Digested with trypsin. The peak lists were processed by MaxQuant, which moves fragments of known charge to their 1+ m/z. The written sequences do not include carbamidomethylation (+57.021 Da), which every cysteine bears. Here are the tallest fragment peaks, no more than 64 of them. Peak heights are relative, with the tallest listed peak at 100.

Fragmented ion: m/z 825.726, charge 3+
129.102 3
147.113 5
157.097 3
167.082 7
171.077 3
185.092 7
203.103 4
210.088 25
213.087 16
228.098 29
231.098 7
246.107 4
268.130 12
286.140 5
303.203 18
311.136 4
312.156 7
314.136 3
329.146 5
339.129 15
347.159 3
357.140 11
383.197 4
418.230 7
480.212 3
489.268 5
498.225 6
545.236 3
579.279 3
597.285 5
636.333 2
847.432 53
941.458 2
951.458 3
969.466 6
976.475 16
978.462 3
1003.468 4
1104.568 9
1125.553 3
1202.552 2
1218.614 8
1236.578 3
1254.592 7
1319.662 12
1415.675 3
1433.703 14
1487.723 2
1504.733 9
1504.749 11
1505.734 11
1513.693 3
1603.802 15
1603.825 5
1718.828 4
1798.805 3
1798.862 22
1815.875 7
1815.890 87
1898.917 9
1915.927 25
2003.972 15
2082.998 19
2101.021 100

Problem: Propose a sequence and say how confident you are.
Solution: {"GSTEPSTPDVANTNKEPNFADGVK": "very high"}

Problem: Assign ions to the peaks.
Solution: {"y1-18": 129.102, "y1": 147.113, "int GV": 157.097, "int PS-18": 167.082, "int PS": 185.092, "int TE-28": 203.103, "int PD": 213.087, "b3-18": 228.098, "int TE": 231.098, "b3": 246.107, "int PST-18": 268.130, "int PST": 286.140, "y3": 303.203, "int PDV": 312.156, "int EPS": 314.136, "b4-18": 357.140, "y4": 418.230, "y5": 489.268, "int PNFAD": 545.236, "int PSTPDV": 597.285, "y6": 636.333, "y8": 847.432, "y9": 976.475, "y10": 1104.568, "y11": 1218.614, "y12": 1319.662, "y13": 1433.703, "y14-17": 1487.723, "y14": 1504.733, "y14 iso1": 1505.734, "y15": 1603.802, "y16": 1718.828, "y17-17": 1798.862, "y17": 1815.890, "y18-18": 1898.917, "y19": 2003.972, "y20-18": 2082.998, "y20": 2101.021}

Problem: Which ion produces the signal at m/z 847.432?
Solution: m/z 847.432 is due to y8, that is, the last 8 residues (PNFADGVK), charge 1+.

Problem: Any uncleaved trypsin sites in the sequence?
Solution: Missed after K15; count 1.

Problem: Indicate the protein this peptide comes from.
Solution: Ubiquitin conjugation factor E4 B (LOC113507644, A0A7E5X0Y2, Trichoplusia ni), residues 55 to 78.